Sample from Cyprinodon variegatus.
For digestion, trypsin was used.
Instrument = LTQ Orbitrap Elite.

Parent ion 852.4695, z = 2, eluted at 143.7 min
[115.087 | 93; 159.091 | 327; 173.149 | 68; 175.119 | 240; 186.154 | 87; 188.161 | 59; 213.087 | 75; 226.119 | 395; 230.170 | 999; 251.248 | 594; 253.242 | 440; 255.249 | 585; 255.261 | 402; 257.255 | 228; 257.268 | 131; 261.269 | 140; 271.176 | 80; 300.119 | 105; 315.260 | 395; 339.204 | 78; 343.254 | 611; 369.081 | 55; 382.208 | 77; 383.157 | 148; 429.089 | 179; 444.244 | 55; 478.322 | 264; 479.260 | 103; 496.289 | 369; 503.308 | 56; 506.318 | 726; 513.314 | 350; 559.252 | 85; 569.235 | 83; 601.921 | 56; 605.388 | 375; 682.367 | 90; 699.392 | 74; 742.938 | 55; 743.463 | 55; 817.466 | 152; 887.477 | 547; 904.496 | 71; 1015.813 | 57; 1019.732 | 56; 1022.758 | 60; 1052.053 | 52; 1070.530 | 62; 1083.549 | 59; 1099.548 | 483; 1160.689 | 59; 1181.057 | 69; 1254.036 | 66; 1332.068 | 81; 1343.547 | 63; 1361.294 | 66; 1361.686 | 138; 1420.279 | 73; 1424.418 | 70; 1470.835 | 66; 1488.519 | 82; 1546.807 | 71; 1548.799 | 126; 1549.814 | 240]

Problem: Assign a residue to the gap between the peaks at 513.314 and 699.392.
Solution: Taking the difference yields 186.078, in agreement with tryptophan (W), residue mass 186.079.

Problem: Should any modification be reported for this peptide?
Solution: Yes, the following: a TMT 6/10/11-plex tag on the N-terminus.

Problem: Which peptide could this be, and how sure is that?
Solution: (tmt)-LYVPDSTWPQIR - 99%

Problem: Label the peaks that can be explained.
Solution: 230.170 is whole tag | 506.318 is b2 | 343.254 is b1 | 887.477 is y7 | 1099.548 is y9 | 226.119 is int PQ | 315.260 is a1 | 605.388 is b3 | 496.289 is y4-NH3 | 513.314 is y4 | 159.091 is Imm-W | 478.322 is a2 | 175.119 is y1 | 817.466 is b5 | 1361.686 is y11 | 300.119 is int PDS | 682.367 is y5-NH3 | 271.176 is y2-NH3 | 339.204 is int PQI | 213.087 is int PD | 699.392 is y5 | 904.496 is b6 | 444.244 is y7++

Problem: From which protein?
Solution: Multifunctional fusion protein (A0A3Q2EDG7), residues 347 to 358; it is shared, with other genes numbering 1.

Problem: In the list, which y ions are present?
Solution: y1, y4, y5, y7, y9 and y11.

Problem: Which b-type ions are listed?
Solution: b1, b2, b3, b5 and b6.